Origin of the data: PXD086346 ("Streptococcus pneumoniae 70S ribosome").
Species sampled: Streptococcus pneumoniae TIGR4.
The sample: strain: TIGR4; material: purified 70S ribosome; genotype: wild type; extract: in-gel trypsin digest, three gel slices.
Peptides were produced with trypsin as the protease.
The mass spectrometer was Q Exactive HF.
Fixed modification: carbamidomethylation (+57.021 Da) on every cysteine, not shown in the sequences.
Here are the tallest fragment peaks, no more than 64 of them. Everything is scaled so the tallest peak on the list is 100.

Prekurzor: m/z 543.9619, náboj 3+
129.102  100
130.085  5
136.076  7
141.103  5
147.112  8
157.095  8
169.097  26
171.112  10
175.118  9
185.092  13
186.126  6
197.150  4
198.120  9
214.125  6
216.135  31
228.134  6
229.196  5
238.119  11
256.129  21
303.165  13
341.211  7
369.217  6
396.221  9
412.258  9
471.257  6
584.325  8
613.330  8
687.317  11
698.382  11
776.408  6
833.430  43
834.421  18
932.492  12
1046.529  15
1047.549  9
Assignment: SKSPALNVGYNSHKK - almost certain, 99%
Mods: none; Mass error: +0.3 ppm; Matched intensity: 65%; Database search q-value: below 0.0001; Source protein: Small ribosomal subunit protein uS12 (rpsL, P0A4A7); Organism: Streptococcus pneumoniae; Precursor neutral mass: 1628.864 Da
Fragment matches:
mz,ion
147.112,y1
613.330,y5
776.408,y6
833.430,y7
932.492,y8
1046.529,y9
216.135,b2
303.165,b3
471.257,b5
698.382,b7
129.102,y1-18
130.085,y1-17
198.120,b2-18
238.119,SPA-18 internal
256.129,SPA internal
396.221,PALN internal
136.076,imm Y